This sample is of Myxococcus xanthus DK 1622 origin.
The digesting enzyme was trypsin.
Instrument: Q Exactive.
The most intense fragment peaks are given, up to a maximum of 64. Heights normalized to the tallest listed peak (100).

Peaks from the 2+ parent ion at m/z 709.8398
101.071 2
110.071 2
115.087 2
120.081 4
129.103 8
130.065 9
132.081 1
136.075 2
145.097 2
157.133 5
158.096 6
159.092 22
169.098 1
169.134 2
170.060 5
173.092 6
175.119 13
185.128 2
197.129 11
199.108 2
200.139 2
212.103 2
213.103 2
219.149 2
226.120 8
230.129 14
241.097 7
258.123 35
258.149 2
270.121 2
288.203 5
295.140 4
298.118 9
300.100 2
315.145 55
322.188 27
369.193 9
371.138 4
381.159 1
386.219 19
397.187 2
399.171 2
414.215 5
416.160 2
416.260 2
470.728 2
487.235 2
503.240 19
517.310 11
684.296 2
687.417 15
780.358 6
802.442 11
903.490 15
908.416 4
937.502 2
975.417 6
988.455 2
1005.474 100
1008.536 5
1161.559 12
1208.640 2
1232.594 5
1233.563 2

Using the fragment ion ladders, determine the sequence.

Neutral mass 1417.665 Da (precursor m/z 709.8398, 2+).

Stepping through the y ions from the C-terminus, beginning from water plus a proton (19.018):
y1 175.119: +156.101 = R
y2 322.188: +147.069 = F
y? 780.358: +458.170 = a gap, left open
y? 908.416: +128.058 = Q
y? 1005.474: +97.058 = P
y? 1161.559: +156.085 = possibly R, or G + V
y? 1232.594: +71.035 = A
From: last y ion; to: whole peptide (MH+); difference: 186.08 = W

The b-ion series, read from the N-terminus, with a start of 1.007 (one proton):
b2 258.123: +257.116 = possibly A + W, or E + Q
b3 315.145: +57.022 = G
b4 414.215: +99.070 = V

The steps fix WAGVPQ[458.170 Da]FR, where a mass stands for residues that they leave open.

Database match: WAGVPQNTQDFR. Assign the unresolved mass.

NTQD accounts for the 458.170 gap (calc. 458.176).
Whole peptide: calculated 1417.674 Da, measured 1417.665.

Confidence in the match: highly likely, 90%
Ions assigned:
* 175.119 = y1
* 322.188 = y2
* 780.358 = y6
* 908.416 = y7
* 1005.474 = y8
* 503.240 = y8(2+)
* 1161.559 = y10
* 1232.594 = y11
* 258.123 = b2
* 315.145 = b3
* 414.215 = b4
* 988.455 = y8-NH3
* 230.129 = a2
* 386.219 = a4
* 169.134 = internal VP-CO
* 197.129 = internal VP
* 226.120 = internal PQ
* 684.296 = internal PQNTQD
* 101.071 = immonium Q
* 120.081 = immonium F
* 159.092 = immonium W